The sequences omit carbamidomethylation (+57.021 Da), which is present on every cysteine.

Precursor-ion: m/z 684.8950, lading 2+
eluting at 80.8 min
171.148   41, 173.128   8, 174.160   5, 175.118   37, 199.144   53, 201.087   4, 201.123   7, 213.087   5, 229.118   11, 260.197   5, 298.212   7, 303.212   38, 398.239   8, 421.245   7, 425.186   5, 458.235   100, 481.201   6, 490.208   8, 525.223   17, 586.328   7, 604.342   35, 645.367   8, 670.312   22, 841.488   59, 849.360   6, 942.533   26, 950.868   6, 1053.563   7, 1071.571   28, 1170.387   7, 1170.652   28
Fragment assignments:
841.488 y7
199.144 b2
171.148 a2
303.212 y2
175.118 y1
1071.571 y9
1170.652 y10
942.533 y8
229.118 internal VE
645.367 y5
201.123 internal VE-CO
298.212 b3
1053.563 y9-H2O
421.245 y7++
Matches:
1) VVVETPVNLDKR | 99%
Modifications: none; Calculated monoisotopic mass: 1367.7773 Da; Precursor mass error: -1.3 ppm; Bond coverage: 7 of 11; From protein: Chaperone protein DnaJ (dnaJ, Q9HV44)

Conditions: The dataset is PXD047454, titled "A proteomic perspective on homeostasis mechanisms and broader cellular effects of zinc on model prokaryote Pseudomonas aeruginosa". The sample was sourced from Pseudomonas aeruginosa PAO1. Sample details: material: cells; medium: M9 minimal medium; time: 16 h (mid-log phase). Proteins were digested with trypsin. For these measurements the instrument was Q Exactive.